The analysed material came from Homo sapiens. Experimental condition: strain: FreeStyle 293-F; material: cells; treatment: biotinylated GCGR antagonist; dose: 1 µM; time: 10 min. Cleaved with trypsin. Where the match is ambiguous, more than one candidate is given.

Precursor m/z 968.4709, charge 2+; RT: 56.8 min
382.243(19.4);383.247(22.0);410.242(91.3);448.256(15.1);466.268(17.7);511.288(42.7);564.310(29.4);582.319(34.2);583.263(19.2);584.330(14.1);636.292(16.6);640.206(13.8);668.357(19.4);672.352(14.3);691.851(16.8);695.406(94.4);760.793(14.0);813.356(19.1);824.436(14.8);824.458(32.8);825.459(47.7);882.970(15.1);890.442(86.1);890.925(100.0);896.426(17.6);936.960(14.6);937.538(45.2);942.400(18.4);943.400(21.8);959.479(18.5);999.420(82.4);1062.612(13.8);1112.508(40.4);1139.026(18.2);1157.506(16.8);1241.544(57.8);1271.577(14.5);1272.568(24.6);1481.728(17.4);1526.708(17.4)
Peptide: (cam)-VPGVTAIELGEETC(cam)TFR (0.90)
Matched intensity: 62%
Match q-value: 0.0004
Protein: RNA-binding protein FXR2 (FXR2, P51116)
Position in protein: 257-273
Protein's organism: Homo sapiens
Measured neutral mass: 1934.927 Da
Assigned peaks: 695.406 is b7, 410.242 is b4, 890.442 is y16^2, 999.420 is y8, 1241.544 is y10, 937.538 is b9, 511.288 is b5, 1112.508 is y9, 582.319 is b6, 824.458 is b8, 564.310 is b6-H2O, 943.400 is y7 iso1, 382.243 is a4, 583.263 is y4, 813.356 is y6, 959.479 is prec-H2O^2, 942.400 is y7, 1526.708 is y13